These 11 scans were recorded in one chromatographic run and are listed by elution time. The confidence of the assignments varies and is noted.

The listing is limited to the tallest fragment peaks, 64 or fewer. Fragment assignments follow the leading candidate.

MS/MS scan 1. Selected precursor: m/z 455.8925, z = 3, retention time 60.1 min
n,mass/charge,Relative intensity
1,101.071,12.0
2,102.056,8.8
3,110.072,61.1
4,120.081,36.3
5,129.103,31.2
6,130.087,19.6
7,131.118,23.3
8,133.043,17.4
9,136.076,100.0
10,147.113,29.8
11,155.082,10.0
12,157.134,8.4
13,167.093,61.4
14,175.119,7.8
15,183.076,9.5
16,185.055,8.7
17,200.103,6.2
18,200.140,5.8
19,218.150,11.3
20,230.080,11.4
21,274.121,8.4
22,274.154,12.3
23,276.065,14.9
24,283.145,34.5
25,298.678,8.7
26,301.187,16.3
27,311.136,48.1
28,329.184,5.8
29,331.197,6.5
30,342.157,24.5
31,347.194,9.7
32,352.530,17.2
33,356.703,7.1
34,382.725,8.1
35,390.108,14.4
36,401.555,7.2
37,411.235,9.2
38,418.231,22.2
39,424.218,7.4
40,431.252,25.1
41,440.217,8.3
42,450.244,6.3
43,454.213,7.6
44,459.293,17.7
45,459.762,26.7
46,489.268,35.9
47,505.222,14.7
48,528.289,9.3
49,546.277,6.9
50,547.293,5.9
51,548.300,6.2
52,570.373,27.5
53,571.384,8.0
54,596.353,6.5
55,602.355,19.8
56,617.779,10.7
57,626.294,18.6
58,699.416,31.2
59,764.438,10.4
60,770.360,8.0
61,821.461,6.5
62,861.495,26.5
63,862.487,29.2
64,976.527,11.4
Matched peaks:
147.113  y1
301.187  y3
570.373  y5
699.416  y6
862.487  y7
976.527  y8
546.277  y9++
626.294  y10++
274.121  b2
129.103  y1-H2O
130.087  y1-NH3
617.779  y10-NH3++
390.108  internal C(+57.02)DN
102.056  imm(E)
133.043  imm(C(cam))
136.076  imm(Y)
Peptide call: LC(+57.02)DNYEIRPGK selected as M+1, probability 99%
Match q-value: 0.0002
Taxon: Gallus gallus
Order taken from the database: I7-R8, P9-G10

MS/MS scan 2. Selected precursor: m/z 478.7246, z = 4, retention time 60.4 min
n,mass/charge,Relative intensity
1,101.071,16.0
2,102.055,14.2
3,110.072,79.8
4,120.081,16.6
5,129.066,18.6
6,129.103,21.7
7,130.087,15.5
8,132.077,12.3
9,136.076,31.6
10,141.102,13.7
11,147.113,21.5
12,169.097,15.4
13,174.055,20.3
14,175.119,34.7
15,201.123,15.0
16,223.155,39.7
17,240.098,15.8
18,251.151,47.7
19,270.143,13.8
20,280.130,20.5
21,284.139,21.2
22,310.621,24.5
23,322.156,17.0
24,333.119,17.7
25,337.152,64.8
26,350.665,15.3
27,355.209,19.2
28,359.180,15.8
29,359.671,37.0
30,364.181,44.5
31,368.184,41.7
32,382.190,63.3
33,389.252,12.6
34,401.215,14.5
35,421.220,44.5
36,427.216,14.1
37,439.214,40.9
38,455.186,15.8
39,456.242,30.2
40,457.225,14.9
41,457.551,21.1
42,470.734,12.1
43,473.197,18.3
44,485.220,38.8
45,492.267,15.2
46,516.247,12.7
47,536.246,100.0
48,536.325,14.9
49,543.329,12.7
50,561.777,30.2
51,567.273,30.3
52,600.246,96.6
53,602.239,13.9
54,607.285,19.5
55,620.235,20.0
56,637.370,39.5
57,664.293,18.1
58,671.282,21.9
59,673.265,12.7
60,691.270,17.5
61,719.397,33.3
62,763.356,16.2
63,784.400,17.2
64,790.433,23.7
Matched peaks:
147.113  y1
355.209  y3
492.267  y4
719.397  y7
790.433  y8
561.777  y10++
473.197  b4
620.235  b5
691.270  b6
129.103  y1-H2O
130.087  y1-NH3
201.123  y2-NH3
240.098  b2-NH3
455.186  b4-H2O
673.265  b6-H2O
101.071  a1
110.072  imm(H)
Peptide call: QQTDM(+15.99)AVNW(+31.99)AGGLHHAK, probability 85%
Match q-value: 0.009
Order taken from the database: Q1-D4, N8-W9, G11-L13, H15-A16

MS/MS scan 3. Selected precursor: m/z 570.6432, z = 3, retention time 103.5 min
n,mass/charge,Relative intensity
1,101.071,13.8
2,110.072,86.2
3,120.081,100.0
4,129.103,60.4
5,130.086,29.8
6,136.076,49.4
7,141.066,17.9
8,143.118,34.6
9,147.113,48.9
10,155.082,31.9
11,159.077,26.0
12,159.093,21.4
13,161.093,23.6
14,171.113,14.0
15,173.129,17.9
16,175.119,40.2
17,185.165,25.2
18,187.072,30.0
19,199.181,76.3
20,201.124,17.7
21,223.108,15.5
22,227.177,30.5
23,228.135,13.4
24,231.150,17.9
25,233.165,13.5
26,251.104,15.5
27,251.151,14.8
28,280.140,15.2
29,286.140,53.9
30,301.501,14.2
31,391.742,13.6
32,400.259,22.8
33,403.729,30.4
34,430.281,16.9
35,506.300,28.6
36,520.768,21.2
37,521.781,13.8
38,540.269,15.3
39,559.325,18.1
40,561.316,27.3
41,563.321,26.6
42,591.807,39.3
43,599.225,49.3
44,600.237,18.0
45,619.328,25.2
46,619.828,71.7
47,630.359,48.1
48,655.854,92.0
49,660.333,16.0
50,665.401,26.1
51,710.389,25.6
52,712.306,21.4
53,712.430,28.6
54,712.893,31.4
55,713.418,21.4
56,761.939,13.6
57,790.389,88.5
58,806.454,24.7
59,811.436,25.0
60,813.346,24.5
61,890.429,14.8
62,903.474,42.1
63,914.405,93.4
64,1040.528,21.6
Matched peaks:
175.119  y1
430.281  y4
559.325  y5
630.359  y6
790.389  y7
903.474  y8
1040.528  y9
520.768  y9++
591.807  y11++
655.854  y12++
187.072  b2
286.140  b3
806.454  b8
403.729  b8++
159.077  a2
280.140  internal AAH
110.072  imm(H)
Peptide call: ADVIKAAHLC(+57.02)AEAALR selected as M+1, probability 99%
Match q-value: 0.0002
Order taken from the database: A1-D2, A13-L15

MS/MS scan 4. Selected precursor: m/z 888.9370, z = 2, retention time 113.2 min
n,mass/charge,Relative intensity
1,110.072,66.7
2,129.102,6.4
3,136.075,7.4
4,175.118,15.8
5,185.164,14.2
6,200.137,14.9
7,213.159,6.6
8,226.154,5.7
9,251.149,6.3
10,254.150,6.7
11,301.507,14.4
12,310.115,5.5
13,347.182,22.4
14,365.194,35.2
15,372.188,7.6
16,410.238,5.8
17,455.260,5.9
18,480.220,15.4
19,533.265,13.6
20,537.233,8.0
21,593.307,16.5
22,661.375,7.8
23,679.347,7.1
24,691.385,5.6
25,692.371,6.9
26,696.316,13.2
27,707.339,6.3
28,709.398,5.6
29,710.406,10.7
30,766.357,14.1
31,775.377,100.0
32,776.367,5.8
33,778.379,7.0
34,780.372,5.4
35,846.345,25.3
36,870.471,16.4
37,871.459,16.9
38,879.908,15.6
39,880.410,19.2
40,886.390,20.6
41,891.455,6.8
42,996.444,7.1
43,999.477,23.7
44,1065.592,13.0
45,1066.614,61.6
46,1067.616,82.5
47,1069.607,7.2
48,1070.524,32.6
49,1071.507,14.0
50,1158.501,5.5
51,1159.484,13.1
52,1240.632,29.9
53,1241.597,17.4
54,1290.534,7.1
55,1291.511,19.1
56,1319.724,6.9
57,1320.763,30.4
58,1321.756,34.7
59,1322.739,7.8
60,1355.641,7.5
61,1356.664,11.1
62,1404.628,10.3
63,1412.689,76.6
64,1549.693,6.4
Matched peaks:
175.118  y1
533.265  y4
696.316  y5
886.390  y6
999.477  y7
1070.524  y8
1240.632  y10
1355.641  y11
1412.689  y12
775.377  y13++
365.194  b3
537.233  b5
707.339  b7
778.379  b8
891.455  b9
766.357  y13-H2O++
347.182  b3-H2O
200.137  a2
679.347  a7
880.410  parent-NH3++
251.149  internal LH
310.115  internal HGD
110.072  imm(H)
136.075  imm(Y)
Peptide call: NLHGDGLALW(+3.99)YTQER, probability 90%
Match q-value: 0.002
Taxon: Gallus gallus
Order taken from the database: N1-L2, G6-L7, T12-E14

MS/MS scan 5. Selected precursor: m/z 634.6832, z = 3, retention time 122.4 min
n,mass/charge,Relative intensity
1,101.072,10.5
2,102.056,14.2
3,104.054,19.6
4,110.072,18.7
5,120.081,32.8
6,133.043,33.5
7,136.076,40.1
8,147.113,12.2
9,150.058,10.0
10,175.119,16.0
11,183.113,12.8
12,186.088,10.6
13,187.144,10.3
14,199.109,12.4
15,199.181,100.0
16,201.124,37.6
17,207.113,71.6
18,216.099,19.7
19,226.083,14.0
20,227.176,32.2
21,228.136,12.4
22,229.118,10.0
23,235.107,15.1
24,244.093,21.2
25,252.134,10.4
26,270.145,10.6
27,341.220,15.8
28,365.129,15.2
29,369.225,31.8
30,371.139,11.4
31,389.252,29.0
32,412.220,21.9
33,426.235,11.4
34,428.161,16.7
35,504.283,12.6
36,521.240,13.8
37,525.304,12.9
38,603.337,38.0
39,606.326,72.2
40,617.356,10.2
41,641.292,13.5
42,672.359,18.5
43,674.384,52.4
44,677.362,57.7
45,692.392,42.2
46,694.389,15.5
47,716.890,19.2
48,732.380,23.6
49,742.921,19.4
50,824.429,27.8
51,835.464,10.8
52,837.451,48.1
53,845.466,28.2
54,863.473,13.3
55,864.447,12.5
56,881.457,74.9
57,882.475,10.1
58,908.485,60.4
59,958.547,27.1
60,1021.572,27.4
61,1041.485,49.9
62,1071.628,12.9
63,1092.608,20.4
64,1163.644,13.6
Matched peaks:
147.113  y1
389.252  y3
504.283  y4
674.384  y6
837.451  y7
908.485  y8
1021.572  y9
1092.608  y10
1163.644  y11
716.890  y14++
227.176  b2
341.220  b3
864.447  b9-NH3
199.181  a2
252.134  internal PTA-H2O
270.145  internal PTA
412.220  internal PTAAA
525.304  internal PTAAAI
102.056  imm(E)
136.076  imm(Y)
Peptide call: IINEPTAAAIAYGLDK(+57.02)GK, probability 70%

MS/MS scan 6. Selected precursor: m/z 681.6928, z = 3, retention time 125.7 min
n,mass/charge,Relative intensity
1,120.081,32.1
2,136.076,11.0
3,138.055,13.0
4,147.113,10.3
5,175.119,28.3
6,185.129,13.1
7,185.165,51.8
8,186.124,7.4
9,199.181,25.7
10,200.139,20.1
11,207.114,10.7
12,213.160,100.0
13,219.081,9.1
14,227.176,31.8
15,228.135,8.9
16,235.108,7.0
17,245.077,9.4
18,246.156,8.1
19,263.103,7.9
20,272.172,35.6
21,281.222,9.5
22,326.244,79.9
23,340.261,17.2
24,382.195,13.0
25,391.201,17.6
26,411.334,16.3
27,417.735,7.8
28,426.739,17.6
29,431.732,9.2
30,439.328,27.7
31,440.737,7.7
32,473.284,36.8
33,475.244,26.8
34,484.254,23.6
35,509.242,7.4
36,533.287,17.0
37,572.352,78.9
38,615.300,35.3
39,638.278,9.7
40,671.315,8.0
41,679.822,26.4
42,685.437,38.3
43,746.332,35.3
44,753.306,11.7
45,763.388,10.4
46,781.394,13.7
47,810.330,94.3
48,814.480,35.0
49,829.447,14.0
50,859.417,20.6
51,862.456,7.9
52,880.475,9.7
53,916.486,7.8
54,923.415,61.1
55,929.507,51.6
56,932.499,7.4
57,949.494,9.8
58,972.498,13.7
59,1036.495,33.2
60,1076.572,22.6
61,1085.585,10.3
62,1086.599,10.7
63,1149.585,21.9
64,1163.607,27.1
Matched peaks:
175.119  y1
246.156  y2
473.284  y4
572.352  y5
685.437  y6
814.480  y7
929.507  y8
1076.572  y9
1163.607  y10
228.135  b2
781.394  b7
391.201  b7++
440.737  b8++
484.254  b9++
615.300  b11++
679.822  b12++
533.287  b4-NH3
763.388  b7-H2O
382.195  b7-H2O++
862.456  b8-H2O
431.732  b8-H2O++
949.494  b9-H2O
475.244  b9-H2O++
671.315  b12-NH3++
200.139  a2
185.129  internal IA
185.165  internal IV-CO
207.114  internal SF-CO
213.160  internal IV
235.108  internal SF
245.077  internal DE
263.103  internal FD
120.081  imm(F)
Peptide call: NIK(+57.02)HSGSVSFDEIVNIAR, probability 50%; or NIKH(+57.02)SGSVSFDEIVNIAR, probability 25%
Positional isomers that this scan does not fully resolve.

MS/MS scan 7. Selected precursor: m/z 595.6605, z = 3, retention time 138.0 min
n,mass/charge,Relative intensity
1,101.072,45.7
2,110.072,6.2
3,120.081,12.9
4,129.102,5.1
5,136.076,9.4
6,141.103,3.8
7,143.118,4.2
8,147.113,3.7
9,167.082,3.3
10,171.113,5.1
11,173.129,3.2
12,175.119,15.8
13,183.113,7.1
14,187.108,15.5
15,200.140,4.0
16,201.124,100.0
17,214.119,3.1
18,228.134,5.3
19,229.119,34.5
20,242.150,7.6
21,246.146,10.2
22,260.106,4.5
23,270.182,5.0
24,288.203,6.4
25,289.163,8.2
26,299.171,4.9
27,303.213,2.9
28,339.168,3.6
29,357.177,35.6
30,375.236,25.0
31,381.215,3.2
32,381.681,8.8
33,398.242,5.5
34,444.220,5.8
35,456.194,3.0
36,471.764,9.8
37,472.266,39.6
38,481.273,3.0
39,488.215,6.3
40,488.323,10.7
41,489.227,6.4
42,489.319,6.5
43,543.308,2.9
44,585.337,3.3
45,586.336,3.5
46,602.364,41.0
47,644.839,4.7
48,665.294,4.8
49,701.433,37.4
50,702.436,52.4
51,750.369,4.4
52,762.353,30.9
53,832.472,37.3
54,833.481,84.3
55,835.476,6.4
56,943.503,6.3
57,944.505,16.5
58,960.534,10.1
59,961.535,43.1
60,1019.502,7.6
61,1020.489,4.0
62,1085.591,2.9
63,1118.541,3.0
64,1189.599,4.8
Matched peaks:
175.119  y1
289.163  y2
665.294  y6
762.353  y7
381.681  y7++
1019.502  y9
1189.599  y11
644.839  y12++
270.182  b3
398.242  b4
381.215  b4-NH3
129.102  a2
101.072  imm(Q)
120.081  imm(F)
Peptide call: VGLQVVAVK(+58.01)APGFGDNR, probability 40%

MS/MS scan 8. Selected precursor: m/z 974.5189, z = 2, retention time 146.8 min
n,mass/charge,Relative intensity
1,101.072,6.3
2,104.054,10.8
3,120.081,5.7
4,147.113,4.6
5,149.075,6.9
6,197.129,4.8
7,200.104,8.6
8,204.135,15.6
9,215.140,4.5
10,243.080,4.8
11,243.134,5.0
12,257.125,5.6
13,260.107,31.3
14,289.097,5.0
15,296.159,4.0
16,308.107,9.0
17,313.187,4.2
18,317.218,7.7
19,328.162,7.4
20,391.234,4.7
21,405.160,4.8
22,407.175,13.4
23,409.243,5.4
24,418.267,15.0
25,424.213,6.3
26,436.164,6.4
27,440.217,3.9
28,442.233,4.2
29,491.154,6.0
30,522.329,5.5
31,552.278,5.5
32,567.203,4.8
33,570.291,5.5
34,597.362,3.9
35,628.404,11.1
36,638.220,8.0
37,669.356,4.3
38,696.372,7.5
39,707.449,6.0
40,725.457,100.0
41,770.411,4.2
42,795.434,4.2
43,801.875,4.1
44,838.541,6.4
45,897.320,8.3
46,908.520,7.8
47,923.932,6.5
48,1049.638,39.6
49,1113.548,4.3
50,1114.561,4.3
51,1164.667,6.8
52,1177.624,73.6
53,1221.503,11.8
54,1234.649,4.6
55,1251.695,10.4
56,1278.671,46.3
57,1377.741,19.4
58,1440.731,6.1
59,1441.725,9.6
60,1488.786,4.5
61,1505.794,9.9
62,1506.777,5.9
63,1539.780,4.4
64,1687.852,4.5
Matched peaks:
696.372  y6
795.434  y7
908.520  y8
1177.624  y11
1278.671  y12
1377.741  y13
1505.794  y14
243.134  b2
442.233  b4
570.291  b5
669.356  b6
770.411  b7
1488.786  y14-NH3
1687.852  y16-NH3
296.159  b3-H2O
424.213  b4-H2O
552.278  b5-H2O
1234.649  b12-NH3
215.140  a2
313.187  internal LAQ
328.162  internal AQQ
101.072  imm(Q)
Peptide call: ELAQQVTPGDIVSTYGIR selected as M+1, probability 90%
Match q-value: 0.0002
Taxon: Gallus gallus
Order taken from the database: E1-L2, A3-Q4, P8-D10, S13-R18

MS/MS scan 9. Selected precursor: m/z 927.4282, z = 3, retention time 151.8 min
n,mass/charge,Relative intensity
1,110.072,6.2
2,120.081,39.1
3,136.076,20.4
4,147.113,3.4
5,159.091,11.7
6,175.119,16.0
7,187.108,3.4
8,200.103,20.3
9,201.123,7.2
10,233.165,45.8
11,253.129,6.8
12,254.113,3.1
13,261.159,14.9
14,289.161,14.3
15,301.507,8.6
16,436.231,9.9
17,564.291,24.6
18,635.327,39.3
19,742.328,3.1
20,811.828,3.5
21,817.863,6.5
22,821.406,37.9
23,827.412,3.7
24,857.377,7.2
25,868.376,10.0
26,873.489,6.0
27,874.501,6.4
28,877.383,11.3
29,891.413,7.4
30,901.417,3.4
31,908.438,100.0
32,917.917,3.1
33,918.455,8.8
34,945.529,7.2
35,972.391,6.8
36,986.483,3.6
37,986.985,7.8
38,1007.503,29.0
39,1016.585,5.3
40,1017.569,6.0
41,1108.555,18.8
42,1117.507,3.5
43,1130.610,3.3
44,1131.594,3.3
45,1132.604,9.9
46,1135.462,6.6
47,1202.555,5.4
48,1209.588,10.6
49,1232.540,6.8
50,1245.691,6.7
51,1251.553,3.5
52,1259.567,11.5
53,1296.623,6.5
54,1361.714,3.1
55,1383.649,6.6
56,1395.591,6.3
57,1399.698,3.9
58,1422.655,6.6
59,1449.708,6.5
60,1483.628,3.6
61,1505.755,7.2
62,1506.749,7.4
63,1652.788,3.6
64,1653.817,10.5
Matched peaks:
175.119  y1
289.161  y2
436.231  y3
564.291  y4
635.327  y5
821.406  y6
908.438  y7
1007.503  y8
1108.555  y9
1209.588  y10
1296.623  y11
1383.649  y12
1259.567  y22++
261.159  b2
1117.507  b10
1232.540  b11
1395.591  b12
891.413  y7-NH3
857.377  b8-H2O
877.383  b16-H2O++
233.165  a2
187.108  internal VS
200.103  internal AQ
201.123  internal TV
110.072  imm(H)
120.081  imm(F)
136.076  imm(Y)
159.091  imm(W)
Peptide call: LFN(+0.98)STSSHLEDYSSTTVSWAQFNR selected as M+2, probability 90%
Order taken from the database: L1-F2, N3-E10

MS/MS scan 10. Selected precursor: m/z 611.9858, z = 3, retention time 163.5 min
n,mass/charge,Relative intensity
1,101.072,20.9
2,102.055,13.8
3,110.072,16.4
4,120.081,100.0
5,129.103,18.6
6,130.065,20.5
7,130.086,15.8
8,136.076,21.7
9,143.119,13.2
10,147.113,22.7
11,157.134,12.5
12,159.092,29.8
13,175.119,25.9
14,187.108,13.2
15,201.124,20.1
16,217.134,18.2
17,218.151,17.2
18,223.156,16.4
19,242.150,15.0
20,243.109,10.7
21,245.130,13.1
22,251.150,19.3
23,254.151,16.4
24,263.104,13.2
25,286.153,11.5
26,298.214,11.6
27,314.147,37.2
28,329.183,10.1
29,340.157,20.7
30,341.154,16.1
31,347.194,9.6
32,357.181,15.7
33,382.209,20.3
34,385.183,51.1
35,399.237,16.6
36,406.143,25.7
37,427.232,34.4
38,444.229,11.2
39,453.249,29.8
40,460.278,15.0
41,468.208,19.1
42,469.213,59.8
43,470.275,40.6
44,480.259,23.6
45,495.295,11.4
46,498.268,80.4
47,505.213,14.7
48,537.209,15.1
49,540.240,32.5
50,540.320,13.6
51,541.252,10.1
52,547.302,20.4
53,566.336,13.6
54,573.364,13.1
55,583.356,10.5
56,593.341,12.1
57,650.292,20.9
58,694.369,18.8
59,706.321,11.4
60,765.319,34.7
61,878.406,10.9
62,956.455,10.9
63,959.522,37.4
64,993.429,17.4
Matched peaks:
147.113  y1
218.151  y2
347.194  y3
460.278  y4
573.364  y5
959.522  y9
480.259  y9++
129.103  y1-H2O
130.086  y1-NH3
201.124  y2-NH3
329.183  y3-H2O
399.237  y7-H2O++
254.151  b3-H2O
498.268  b5-H2O
101.072  imm(Q)
102.055  imm(E)
120.081  imm(F)
Peptide call: ASIPFC(+57.02)VVGSNQLIEAK selected as M+1, probability 80%; or ASIPFC(+57.02)VVGSN(+0.98)QLIEAK, probability 5%
The extra dalton could be deamidation or an isotope peak.
Taxon: Gallus gallus

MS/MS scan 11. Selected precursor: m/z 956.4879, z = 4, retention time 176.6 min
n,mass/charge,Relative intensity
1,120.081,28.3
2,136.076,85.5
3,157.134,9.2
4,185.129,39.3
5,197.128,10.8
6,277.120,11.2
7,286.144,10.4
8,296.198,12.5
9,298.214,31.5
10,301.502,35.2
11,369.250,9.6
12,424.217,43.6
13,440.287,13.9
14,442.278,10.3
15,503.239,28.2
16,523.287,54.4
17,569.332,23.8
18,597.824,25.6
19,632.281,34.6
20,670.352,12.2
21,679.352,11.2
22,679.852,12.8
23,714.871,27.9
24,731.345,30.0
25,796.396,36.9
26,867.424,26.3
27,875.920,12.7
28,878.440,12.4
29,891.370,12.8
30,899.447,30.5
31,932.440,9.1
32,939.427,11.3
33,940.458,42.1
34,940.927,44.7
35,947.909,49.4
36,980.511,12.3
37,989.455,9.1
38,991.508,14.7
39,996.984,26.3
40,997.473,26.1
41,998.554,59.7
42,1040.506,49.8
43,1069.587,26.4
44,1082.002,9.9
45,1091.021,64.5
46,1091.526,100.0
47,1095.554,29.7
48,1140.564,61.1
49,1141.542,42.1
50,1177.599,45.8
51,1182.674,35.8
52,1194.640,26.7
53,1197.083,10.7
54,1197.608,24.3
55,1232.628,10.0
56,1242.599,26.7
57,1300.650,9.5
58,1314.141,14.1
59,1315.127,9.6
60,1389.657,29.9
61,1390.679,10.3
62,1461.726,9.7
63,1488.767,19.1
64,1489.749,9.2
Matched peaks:
878.440  y7
1177.599  y10
875.920  y15++
996.984  y17++
1040.506  y18++
1091.021  y19++
1140.564  y20++
1197.083  y21++
1232.628  y22++
1314.141  y23++
1461.726  y26++
185.129  b2
298.214  b3
369.250  b4
440.287  b5
569.332  b6
899.447  b9
1095.554  b11
1194.640  b12
1488.767  y13-H2O
1489.749  y13-NH3
1082.002  y19-H2O++
157.134  a2
296.198  internal PVV
136.076  imm(Y)
1091.526  y19++ 13C
Peptide call: ALIAAESNEPVVYALVTSLEDESEIGELLENTHHK selected as M+2, probability 99%
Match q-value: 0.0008
Taxon: Gallus gallus
Order taken from the database: A1-L2, S7-E9, P10-V11, L19-E20, D21-I25, G26-L28, L29-K35

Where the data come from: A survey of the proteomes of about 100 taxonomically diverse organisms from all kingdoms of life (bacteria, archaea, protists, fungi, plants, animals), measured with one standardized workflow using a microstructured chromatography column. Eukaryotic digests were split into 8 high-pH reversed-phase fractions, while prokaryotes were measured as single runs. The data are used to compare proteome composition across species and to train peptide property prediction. Proteolysis was carried out with trypsin. Instrument and fragmentation method: Q Exactive, HCD.